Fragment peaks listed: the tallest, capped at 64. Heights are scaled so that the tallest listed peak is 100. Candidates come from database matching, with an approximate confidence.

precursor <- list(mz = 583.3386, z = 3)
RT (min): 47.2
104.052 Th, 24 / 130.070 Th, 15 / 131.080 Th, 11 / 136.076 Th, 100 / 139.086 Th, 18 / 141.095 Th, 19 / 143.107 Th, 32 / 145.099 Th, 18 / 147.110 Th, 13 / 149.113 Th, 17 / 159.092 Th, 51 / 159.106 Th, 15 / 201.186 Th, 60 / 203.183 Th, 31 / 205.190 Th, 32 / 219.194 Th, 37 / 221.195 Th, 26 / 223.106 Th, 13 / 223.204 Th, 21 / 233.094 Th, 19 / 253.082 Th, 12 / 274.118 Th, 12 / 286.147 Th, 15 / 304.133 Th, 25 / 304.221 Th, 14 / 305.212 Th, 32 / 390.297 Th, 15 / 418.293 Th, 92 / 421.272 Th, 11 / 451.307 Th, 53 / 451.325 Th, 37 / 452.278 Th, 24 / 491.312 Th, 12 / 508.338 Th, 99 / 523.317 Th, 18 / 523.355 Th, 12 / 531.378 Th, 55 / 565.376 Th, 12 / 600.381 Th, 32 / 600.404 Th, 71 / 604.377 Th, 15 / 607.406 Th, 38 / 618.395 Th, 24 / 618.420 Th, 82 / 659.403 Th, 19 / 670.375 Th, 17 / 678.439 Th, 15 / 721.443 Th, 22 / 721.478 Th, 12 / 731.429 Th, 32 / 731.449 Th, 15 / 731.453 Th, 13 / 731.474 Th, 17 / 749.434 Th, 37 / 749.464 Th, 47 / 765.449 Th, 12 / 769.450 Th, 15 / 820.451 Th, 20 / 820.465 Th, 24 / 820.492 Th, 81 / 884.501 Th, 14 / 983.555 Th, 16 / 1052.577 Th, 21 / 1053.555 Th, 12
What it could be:
#1 (+304.21)-LLSMAYSAVGK(+304.21): high
Modified residues: an iTRAQ 8-plex tag on the N-terminus and an iTRAQ 8-plex tag on K11; Chemical formula: C65[13C]14H134N18[15N]2O21S; Precursor error: -12.8 ppm; Bond coverage: 10 of 10; Species: Felis catus
Labelled peaks:
451.325  y1 +K(+304.21)
508.338  y2 +G
607.406  y3 +V
678.439  y4 +A
418.293  b1 +(+304.21)-L
531.378  b2 +L
618.420  b3 +S
749.464  b4 +M
820.492  b5 +A
983.555  b6 +Y
491.312  y2-NH3
600.404  b3-H2O
731.449  b4-H2O
1052.577  b7-H2O
390.297  a1
104.052  imm. M
136.076  imm. Y
305.212  tag ion

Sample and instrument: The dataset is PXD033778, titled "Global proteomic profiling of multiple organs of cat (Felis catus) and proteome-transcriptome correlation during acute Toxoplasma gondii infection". Taxonomy: Felis catus. Conditions of this sample: time: 7 days post-infection. Digestion: trypsin. Instrument: TripleTOF 5600.